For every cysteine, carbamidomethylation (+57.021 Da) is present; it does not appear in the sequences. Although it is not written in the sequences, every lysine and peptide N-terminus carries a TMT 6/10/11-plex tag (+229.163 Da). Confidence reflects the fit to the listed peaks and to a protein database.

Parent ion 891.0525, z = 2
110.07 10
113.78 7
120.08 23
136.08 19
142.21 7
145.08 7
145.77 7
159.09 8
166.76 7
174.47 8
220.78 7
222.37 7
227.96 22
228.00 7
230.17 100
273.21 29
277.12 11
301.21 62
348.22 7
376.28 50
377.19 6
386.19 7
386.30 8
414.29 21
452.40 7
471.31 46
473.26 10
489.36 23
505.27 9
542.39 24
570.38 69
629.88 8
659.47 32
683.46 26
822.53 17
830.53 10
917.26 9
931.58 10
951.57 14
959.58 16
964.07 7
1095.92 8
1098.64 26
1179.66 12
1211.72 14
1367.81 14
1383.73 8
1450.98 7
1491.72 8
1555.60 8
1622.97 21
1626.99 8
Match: AIGVIFEYGLLK
Confidence in the match: 0.99
Calculated monoisotopic mass: 1780.0904 Da; Order not fixed by the main ion series: none
Assignments:
230.17: tag ion
570.38: b4
301.21: b1
376.28: y1
471.31: b3
659.47: y4
273.21: a1
683.46: b5
1098.64: y7
542.39: a4
120.08: F immonium
489.36: y2
414.29: b2
136.08: Y immonium
822.53: y5
959.58: b7
1211.72: y8
1367.81: y10
951.57: y6
1179.66: b9
277.12: int. FE
830.53: b6
931.58: a7
386.30: a2

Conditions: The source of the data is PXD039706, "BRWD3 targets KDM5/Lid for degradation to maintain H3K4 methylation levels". The sample originates from Drosophila melanogaster. Sample details: material: embryos; time: 18-24 h after egg laying; extract: anti-HA immunoprecipitation; mixed conditions: BRWD3-HA IP and Oregon-R control IP, 3 replicates each. Protease: trypsin. How were the spectra acquired? On Orbitrap Fusion, using HCD.